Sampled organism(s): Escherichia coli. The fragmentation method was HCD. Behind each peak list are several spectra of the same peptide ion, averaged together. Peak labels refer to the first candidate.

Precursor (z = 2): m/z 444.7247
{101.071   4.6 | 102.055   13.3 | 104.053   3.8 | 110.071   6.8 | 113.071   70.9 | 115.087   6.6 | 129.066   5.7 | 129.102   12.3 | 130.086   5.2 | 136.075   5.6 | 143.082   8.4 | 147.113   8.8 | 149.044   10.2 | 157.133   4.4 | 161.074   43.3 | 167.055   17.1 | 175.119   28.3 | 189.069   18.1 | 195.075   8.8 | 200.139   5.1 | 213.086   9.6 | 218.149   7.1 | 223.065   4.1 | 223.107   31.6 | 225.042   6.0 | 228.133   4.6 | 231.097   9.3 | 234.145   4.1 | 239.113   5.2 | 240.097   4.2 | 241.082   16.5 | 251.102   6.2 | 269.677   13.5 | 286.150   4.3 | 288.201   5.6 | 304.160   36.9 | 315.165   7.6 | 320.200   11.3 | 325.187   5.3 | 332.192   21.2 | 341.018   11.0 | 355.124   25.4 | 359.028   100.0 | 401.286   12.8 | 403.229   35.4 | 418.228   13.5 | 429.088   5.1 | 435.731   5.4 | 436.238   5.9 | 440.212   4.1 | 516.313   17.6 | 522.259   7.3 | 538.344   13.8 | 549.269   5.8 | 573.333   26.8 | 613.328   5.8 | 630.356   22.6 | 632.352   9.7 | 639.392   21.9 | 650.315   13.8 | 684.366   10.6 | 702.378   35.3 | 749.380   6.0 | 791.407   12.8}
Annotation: {"y1 +R": 175.119, "y2 +E": 304.160, "y3 +V": 403.229, "y4 +L": 516.313, "y5 +N": 630.356, "y2-H2O": 286.150, "y5-NH3": 613.328, "b2-H2O": 241.082, "b3-H2O": 355.124, "a1": 102.055, "a2": 231.097}
Best candidate: EENLVER - almost certain, 99%
Modified residues: none
Chemical formula: C36H61N11O15
Calculated monoisotopic mass: 887.4349 Da
Intensity explained: 23%
Residues whose order the peaks leave open: none